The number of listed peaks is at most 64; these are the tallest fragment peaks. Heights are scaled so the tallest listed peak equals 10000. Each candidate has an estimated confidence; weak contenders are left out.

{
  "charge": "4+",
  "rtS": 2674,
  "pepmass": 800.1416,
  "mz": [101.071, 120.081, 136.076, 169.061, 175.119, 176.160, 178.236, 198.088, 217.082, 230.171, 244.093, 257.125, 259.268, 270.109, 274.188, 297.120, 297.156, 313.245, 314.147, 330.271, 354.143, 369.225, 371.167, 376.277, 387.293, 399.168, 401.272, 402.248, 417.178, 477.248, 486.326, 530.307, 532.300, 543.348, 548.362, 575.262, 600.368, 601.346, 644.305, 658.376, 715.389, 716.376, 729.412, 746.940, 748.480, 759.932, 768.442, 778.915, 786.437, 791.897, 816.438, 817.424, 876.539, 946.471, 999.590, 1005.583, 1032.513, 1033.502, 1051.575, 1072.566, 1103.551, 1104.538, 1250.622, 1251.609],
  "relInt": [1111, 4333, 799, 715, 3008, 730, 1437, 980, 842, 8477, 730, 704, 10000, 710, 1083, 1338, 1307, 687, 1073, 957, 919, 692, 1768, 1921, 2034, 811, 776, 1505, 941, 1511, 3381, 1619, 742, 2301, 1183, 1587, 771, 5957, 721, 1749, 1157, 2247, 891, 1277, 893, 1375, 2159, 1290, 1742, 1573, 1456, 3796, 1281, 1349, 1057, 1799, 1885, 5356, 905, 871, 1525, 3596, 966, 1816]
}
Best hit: K[TMT6plex]QNQQSAGQQGQFGTEFASETDAQQVR
Chance of being right: 0.80
Competing matches: [TMT6plex]-KQNQQSAGQQGQFGTEFASETDAQQVR 0.15
The doubt is over which residue is modified.
Protein match: Small, acid-soluble spore protein gamma-type (sspE, P07784)
Location: 44-70
Taxon: Bacillus subtilis
Precursor neutral mass: 3196.537 Da
Marked peaks (first sequence):
101.071: Imm-Q
120.081: Imm-F
175.119: y1
230.171: tag ion
257.125: int AGQ
274.188: y2
314.147: int GQQ
330.271: a1
371.167: int QNQ
402.248: y3
486.326: b2
530.307: y4
600.368: b3
601.346: y5
716.376: y6
817.424: y7
946.471: y8
1033.502: y9
1104.538: y10
1251.609: y11

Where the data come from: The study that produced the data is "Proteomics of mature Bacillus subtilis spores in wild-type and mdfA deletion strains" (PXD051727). Organism(s): Bacillus subtilis PY79. Recorded for this sample: strain: PY79; material: mature spores; extract: high pH reversed-phase peptide fraction; fraction: 2. enzyme=trypsin. Which instrument? Orbitrap Fusion.